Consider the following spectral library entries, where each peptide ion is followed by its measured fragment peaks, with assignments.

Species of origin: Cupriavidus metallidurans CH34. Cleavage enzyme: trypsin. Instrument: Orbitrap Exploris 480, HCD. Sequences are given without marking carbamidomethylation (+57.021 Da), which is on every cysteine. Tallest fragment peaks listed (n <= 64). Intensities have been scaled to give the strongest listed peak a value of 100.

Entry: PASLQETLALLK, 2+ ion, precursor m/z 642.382
136.075(8)
141.102(100) a_2+
147.113(33) y_1+
157.134(11) int(LA-CO)
159.077(8) int(AS)
159.092(14)
169.097(83) b_2+
173.129(15) int(SL-CO)
175.119(15)
183.114(7) int(SL-H2O)
185.128(12) int(LA)
201.123(32) int(SL)
215.139(8) int(TL)
228.134(6) a_3+
229.118(7)
238.118(24) b_3-H2O+
242.152(10) int(LQ)
256.129(57) b_3+
258.109(9) int(QE)
260.196(26) y_2+
288.204(26)
289.203(6)
323.207(8)
326.171(7)
341.146(9)
341.220(11) a_4+
351.204(13) b_4-H2O+
352.202(6)
369.212(6) b_4+
373.280(9) y_3+
411.720(6)
415.219(7) int(ETLA)
444.316(19) y_4+
490.258(7)
497.268(13) b_5+
526.253(14)
557.404(9) y_5+
587.331(11)
603.349(12)
612.305(7)
638.348(7)
656.357(11)
658.451(14) y_6+
684.361(8)
718.372(21)
725.383(8)
726.385(8)
743.393(13)
751.422(6)
769.456(7)
787.487(24) y_7+
796.425(7)
822.428(7) b_8-H2O+
839.463(6)
841.443(8)
893.482(7) b_9-H2O+
898.531(11) y_8-NH3+
911.488(8) b_9+
912.483(8)
915.546(25) y_8+
945.508(8)
1028.629(7) y_9+
1115.657(30) y_10+
1186.702(19) y_11+
Confidence: 0.99

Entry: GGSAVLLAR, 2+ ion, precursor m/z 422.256
101.071(14)
102.055(6)
104.052(17)
110.071(38)
115.050(8) b_2+
115.086(6)
120.081(100)
122.081(6)
129.066(5)
129.102(37)
130.086(17)
131.081(5)
136.075(26)
141.066(9)
143.118(25)
147.113(25)
156.077(8)
157.133(16)
158.093(12) y_1-NH3+
159.076(37)
167.093(9)
171.113(21)
175.119(60) y_1+
177.102(29)
183.149(9)
184.072(21) b_3-H2O+
187.071(36)
195.088(19)
197.129(6)
198.087(5)
199.181(11)
202.082(13) b_3+
210.087(8)
218.151(6)
227.113(12)
229.129(8) y_2-NH3+
240.135(7)
244.092(9)
246.156(12) y_2+
255.109(20) b_4-H2O+
258.108(10)
273.119(11) b_4+
275.170(12)
294.178(6)
300.157(6)
342.213(6) y_3-NH3+
359.239(38) y_3+
376.219(29)
396.211(8)
472.324(71) y_4+
474.267(25)
489.304(6)
502.229(8)
560.339(16)
571.391(48) y_5+
587.352(17)
608.304(8)
618.323(11)
634.304(9)
642.430(12) y_6+
658.388(17)
675.364(15)
732.389(74)
804.424(6)
Confidence: 0.99

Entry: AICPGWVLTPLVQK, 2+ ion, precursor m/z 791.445
155.082(9) int(PG)
157.133(41) a_2+
159.092(26) imm W
175.119(7)
183.149(6) int(PL-CO)
185.128(29) b_2+
202.155(4)
211.144(9) int(PL)
213.160(3) int(VL)
215.138(3) int(LT)
228.135(6) int(VQ)
230.094(4) int(CP-CO)
240.134(4)
244.107(7) int(GW)
254.150(8)
257.161(15) y_2-H2O+
258.091(7) int(CP)
258.143(19) y_2-NH3+
275.171(22) y_2+
310.213(9) int(PLV)
312.191(5) int(LTP)
313.165(7)
315.112(25) int(CPG)
317.163(4) a_3+
332.139(4)
341.160(34) int(PGW)
345.159(34) b_3+
374.240(15) y_3+
411.263(5) int(VLTP)
412.238(15)
438.274(9) int(PLVQ)
440.228(27) int(PGWV)
473.195(15)
484.168(5)
487.324(4) y_4+
501.191(14) int(CPGW)
506.249(4)
524.344(5)
525.319(4)
553.314(16) int(PGWVL)
566.363(5)
567.351(4) y_5-NH3+
584.376(100) y_5+
600.261(7)
619.368(5) y_11++
626.368(4)
636.353(10)
654.362(16) int(PGWVLT)
657.315(4)
667.417(4) y_6-H2O+
685.431(32) y_6+
690.383(4) y_12-H2O++
699.386(5) y_12++
796.380(5)
798.510(42) y_7+
814.396(5)
864.499(5)
897.580(39) y_8+
963.559(7)
1024.524(4)
1083.666(11) y_9+
1140.670(17) y_10+
1219.707(5)
1237.730(54) y_11+
Confidence: 0.99